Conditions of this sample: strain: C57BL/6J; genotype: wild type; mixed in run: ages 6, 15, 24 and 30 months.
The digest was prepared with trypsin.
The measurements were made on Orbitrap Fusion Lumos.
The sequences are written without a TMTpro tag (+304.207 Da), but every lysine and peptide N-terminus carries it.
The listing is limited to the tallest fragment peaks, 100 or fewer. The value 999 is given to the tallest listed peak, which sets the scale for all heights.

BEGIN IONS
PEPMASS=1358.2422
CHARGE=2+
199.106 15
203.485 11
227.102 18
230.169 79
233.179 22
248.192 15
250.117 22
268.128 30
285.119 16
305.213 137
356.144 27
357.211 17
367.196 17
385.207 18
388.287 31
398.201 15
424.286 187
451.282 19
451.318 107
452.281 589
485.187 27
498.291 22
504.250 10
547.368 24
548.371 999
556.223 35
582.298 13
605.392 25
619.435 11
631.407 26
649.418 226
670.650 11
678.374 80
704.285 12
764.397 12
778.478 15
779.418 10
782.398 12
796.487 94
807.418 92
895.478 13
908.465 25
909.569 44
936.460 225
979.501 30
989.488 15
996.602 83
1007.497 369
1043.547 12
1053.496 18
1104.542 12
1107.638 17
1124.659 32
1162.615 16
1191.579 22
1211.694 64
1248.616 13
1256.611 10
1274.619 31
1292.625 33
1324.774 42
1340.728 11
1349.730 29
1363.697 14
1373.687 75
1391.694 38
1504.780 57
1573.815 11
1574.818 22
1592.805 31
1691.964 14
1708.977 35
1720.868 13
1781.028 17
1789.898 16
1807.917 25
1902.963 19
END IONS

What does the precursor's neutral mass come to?
Subtract 1.00728 from the m/z and multiply the result by 2: 2714.470 Da.

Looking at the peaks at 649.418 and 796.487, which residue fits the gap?
For a gap of 147.069, the match is phenylalanine (F), with residue mass 147.068.

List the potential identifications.
FPEEEAPSTVLSQSLFTPK
P(correct): 99%
Not ruled out: n/a

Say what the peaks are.
internal TP at 199.106, internal PE at 227.102, tag ion at 305.213, internal PEE at 356.144, internal PSTV at 385.207, a1 at 424.286, y1 at 451.318, b1 at 452.281, internal PEEE at 485.187, internal PSTVL at 498.291, y2 at 548.371, internal PEEEA at 556.223, y3-H2O at 631.407, y3 at 649.418, b3 at 678.374, y4-H2O at 778.478, a4 at 779.418, y4 at 796.487, b4 at 807.418, a5 at 908.465, y5 at 909.569, b5 at 936.460, a6 at 979.501, b6-H2O at 989.488, y6 at 996.602, b6 at 1007.497, b7 at 1104.542, y7-NH3 at 1107.638, y7 at 1124.659, b8 at 1191.579, y8 at 1211.694, b9-H2O at 1274.619, b9 at 1292.625, y9 at 1324.774, p-NH3²⁺ at 1349.730, a10 at 1363.697, b10-H2O at 1373.687, b10 at 1391.694, b11 at 1504.780, y13 at 1708.977, b15-NH3 at 1902.963

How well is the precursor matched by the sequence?
The error is +1.3 ppm relative to the theoretical m/z of 1358.2405.

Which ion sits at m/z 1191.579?
The peak at m/z 1191.579 is the ion b8, which here means the first 8 residues (FPEEEAPS), charge 1+.